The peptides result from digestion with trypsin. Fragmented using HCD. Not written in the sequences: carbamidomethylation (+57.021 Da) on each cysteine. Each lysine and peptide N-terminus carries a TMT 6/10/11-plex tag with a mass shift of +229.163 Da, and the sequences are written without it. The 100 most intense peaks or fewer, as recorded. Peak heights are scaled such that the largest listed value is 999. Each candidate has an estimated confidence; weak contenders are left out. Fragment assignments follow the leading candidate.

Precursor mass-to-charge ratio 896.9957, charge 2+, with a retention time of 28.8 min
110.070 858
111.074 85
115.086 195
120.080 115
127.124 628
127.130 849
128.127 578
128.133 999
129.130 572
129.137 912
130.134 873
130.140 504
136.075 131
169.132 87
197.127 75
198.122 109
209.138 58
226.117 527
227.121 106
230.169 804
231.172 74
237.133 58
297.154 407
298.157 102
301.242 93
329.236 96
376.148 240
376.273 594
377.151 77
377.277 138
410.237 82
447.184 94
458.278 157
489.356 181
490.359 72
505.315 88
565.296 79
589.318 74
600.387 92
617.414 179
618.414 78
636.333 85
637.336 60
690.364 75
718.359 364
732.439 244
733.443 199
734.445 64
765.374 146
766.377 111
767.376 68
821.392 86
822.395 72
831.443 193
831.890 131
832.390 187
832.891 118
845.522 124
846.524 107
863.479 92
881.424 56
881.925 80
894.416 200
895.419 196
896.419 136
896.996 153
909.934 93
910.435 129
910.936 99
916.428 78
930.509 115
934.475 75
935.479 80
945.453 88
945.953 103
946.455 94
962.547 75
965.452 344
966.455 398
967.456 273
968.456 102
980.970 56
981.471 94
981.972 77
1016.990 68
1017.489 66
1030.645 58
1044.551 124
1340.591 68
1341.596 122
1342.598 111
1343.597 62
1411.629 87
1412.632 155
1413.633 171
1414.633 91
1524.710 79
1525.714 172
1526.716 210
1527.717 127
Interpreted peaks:
- 376.273: y1
- 505.315: y2
- 863.479: y5
- 962.547: y6
- 329.236: b1
- 458.278: b2
- 589.318: b3
- 718.359: b4
- 831.443: b5
- 930.509: b6
- 1044.551: b7
- 600.387: y3-H2O
- 301.242: a1
- 690.364: a4
- 896.996: prec++
- 230.169: intact tag
- 127.124: tag reporter
- 127.130: tag reporter
- 128.127: tag reporter
- 128.133: tag reporter
- 129.130: tag reporter
- 129.137: tag reporter
- 130.134: tag reporter
- 130.140: tag reporter
- 231.172: intact tag isotope
- 377.277: y1 isotope
Rank 1: VEMEIVNMLEK (confident, 99%)
Theoretical neutral mass: 1791.9880 Da | Explained intensity: 48% | Cleavages seen: 9 of 10 | Neutral mass: 1791.977 Da | Order not fixed by the main ion series: M8-L9